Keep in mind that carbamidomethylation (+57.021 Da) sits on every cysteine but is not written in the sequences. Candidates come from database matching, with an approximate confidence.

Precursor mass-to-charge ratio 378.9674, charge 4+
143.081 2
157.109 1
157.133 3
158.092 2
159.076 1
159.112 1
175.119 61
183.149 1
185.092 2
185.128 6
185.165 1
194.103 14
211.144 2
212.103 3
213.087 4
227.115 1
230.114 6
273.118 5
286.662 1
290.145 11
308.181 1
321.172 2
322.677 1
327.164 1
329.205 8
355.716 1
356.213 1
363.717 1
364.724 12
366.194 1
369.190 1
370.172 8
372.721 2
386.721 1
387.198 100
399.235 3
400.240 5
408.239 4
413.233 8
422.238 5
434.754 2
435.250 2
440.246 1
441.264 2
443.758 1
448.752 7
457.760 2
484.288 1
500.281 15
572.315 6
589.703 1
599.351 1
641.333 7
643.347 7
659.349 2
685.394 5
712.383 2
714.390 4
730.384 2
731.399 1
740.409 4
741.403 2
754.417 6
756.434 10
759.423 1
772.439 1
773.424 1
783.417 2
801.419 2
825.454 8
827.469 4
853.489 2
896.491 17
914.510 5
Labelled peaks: y1 = 175.12 | y2 = 290.15 | y3 = 387.20 | y3²⁺ = 194.10 | y4 = 500.28 | y5 = 599.35 | b5 = 572.32 | b5²⁺ = 286.66 | b6 = 685.39 | b7 = 756.43 | b8 = 827.47 | b9 = 914.51 | b9²⁺ = 457.76 | y1-H2O = 157.11 | y1-NH3 = 158.09 | y2-NH3 = 273.12 | y3-H2O = 369.19 | y3-NH3 = 370.17 | b9-H2O = 896.49 | b9-H2O²⁺ = 448.75 | int AA = 143.08 | int AL-CO = 157.13 | int AS = 159.08 | int LP-CO = 183.15 | int PD-CO = 185.09 | int AL = 185.13 | int LP = 211.14 | int AAS-H2O = 212.10 | int PD = 213.09 | int AAS = 230.11
Best hit: RKSEALAASVLPDR (confident)
Modifications: none
Formula: C64H113N21O21
Error: -1.0 ppm
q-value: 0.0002
Protein match: Small ribosomal subunit protein uS5 (rpsE, P9WH33)
Location: 205-218

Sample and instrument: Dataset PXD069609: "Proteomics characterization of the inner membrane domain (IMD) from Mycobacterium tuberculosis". The sample under study is from Mycobacterium tuberculosis TBR27. Sample conditions: material: inner membrane domain fraction; medium: Middlebrook 7H9 with OADC. Proteolytic enzyme: trypsin. These spectra were measured on Q Exactive.